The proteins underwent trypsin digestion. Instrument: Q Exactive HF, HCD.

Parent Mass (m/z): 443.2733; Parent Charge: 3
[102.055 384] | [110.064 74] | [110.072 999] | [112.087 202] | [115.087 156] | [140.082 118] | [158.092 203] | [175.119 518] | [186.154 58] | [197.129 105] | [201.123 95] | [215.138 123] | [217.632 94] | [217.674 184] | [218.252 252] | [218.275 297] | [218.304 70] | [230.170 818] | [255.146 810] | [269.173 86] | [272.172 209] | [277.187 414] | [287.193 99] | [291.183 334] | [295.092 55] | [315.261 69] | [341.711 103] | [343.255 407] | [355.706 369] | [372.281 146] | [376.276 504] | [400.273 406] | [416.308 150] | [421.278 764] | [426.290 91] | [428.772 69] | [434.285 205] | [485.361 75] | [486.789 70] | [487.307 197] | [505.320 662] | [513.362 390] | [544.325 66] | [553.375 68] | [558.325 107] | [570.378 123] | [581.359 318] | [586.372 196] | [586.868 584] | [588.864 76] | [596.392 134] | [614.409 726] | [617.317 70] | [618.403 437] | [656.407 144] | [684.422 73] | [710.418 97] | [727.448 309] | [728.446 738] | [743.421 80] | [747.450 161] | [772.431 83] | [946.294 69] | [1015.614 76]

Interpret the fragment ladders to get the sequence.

Precursor m/z 443.2733, charge 3+, neutral mass 1326.798 Da.

y ladder from the C-terminus, baseline water + proton = 19.018:
y1 376.276: +357.258 = K(+229.16)
y2 505.320: +129.044 = E
y3 618.403: +113.083 = L/I
y4 747.450: +129.047 = E
Gap from the last y ion to MH+: 580.36 = a gap, not read here

b series from the N-terminal end, starting value H+ (1.007):
b1 343.255: +342.248 = L/I with the terminal +229.16
b3 581.359: +238.104 = a gap that could be H + T

Sequence with mass gaps: (+229.16)-L(238.104 Da)ELEK(+229.16). Each L may be isoleucine.

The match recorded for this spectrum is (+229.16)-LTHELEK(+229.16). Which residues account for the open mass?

TH accounts for the 238.104 gap (calc. 238.107).
The whole peptide comes to 1326.791 Da, against 1326.798 measured.

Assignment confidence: 98%
Labelled peaks:
102.055 → Imm-E
110.072 → Imm-H
230.170 → tag ion
291.183 → b3^2
315.261 → a1
343.255 → b1
355.706 → b4^2
376.276 → y1
416.308 → a2
426.290 → b2-H2O
487.307 → y2-H2O
505.320 → y2
581.359 → b3
618.403 → y3
747.450 → y4